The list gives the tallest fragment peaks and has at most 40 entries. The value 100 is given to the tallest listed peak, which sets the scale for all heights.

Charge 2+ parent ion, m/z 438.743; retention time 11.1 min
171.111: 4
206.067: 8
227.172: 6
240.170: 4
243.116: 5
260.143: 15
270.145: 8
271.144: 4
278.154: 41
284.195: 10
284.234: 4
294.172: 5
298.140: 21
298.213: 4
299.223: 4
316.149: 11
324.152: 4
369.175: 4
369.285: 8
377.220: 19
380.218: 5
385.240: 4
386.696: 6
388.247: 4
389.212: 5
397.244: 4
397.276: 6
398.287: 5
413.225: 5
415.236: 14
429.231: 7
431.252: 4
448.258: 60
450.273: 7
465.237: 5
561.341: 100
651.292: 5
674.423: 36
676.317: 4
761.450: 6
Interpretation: DSLLAVMK, secure
Elemental formula: C38H69N9O12S; Share of listed intensity explained: 74%; Backbone bonds with an ion: 6 of 7; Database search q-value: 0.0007; Protein match: Endo-1,4-beta-xylanase Z (xynZ, P10478); Organism: Acetivibrio thermocellus; Order taken from the database: M7-K8
What each peak is: 171.111 = int. AV | 227.172 = int. LL | 260.143 = y2-H2O | 278.154 = y2 | 284.195 = int. LAV | 298.140 = b3-H2O | 298.213 = int. LLA | 316.149 = b3 | 377.220 = y3 | 385.240 = int. SLLA | 415.236 = int. LAVM | 429.231 = b4 | 448.258 = y4 | 561.341 = y5 | 674.423 = y6 | 761.450 = y7

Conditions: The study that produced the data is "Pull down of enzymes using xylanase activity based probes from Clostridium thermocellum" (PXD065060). The sample material stems from Acetivibrio thermocellus DSM 2360. Digest: trypsin. Measured on timsTOF HT.